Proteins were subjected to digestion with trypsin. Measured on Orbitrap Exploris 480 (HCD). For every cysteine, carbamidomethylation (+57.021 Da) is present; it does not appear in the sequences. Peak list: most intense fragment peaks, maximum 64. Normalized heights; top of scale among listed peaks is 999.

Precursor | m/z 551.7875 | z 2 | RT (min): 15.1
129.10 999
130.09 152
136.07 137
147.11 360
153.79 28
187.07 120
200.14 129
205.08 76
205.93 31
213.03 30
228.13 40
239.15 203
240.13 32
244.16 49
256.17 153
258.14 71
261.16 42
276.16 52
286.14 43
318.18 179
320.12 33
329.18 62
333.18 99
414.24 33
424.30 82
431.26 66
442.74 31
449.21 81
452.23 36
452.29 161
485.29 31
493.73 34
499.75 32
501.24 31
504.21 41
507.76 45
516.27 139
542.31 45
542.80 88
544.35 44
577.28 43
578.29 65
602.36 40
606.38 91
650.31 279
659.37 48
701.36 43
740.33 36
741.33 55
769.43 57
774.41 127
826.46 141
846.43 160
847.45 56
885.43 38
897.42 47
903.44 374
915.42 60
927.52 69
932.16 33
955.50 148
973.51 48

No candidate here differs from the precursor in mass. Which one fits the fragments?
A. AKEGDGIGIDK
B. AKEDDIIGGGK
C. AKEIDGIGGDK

It is B, AKEDDIIGGGK. The number of matched b and y ions is 9 for A, 12 for B and 7 for C.

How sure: 90%
Assignments:
- y1+, 147.11
- y3+, 261.16
- y4+, 318.18
- y5+, 431.26
- y6+, 544.35
- y7+, 659.37
- y8+, 774.41
- y9+, 903.44
- y9++, 452.23
- y10++, 516.27
- b2+, 200.14
- b3+, 329.18
- y1-H2O+, 129.10
- y1-NH3+, 130.09
- y5-NH3+, 414.24
- y9-H2O+, 885.43
- y10-NH3++, 507.76
- parent-H2O++, 542.80
- int IGG, 228.13